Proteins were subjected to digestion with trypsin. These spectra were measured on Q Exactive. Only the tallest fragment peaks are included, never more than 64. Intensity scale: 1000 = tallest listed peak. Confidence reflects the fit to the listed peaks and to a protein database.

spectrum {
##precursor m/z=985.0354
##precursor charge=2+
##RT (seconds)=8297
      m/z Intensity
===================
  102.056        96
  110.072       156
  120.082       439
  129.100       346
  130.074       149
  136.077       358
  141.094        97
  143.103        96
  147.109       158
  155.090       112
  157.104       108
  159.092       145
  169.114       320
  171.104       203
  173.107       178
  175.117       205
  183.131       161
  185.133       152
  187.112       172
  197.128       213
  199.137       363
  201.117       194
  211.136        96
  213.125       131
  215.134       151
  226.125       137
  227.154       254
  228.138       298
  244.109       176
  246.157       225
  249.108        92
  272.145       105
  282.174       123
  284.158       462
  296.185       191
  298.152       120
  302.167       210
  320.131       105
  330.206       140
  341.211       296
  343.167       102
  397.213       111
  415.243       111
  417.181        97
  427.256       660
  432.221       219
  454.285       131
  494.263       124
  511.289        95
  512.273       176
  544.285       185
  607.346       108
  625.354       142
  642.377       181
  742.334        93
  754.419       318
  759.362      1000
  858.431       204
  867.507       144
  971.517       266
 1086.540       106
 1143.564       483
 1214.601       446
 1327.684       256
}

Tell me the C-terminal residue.
Arginine, symbol R.

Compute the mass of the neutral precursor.
1968.056 Da. Working: subtract the proton mass 1.00728 from the m/z, then multiply by 2.

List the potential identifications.
STLLNLLAGDLVPTEGEAR
Est. probability: 0.99

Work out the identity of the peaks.
102.056	imm E
175.117	y1
246.157	y2
284.158	b3-H2O
302.167	b3
432.221	y4
511.289	b5-H2O
512.273	b5-NH3
625.354	b6-NH3
642.377	b6
742.334	y7-NH3
759.362	y7
858.431	y8
971.517	y9
1086.540	y10
1143.564	y11
1214.601	y12
1327.684	y13

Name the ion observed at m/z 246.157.
At m/z 246.157 the ion is y2, which denotes the last 2 residues (AR), charge 1+.

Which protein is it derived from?
ATP-dependent transporter (LOC102578605, M1C3X2), residues 543 to 561 (shared; other genes: 3).

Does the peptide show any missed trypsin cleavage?
No site was missed.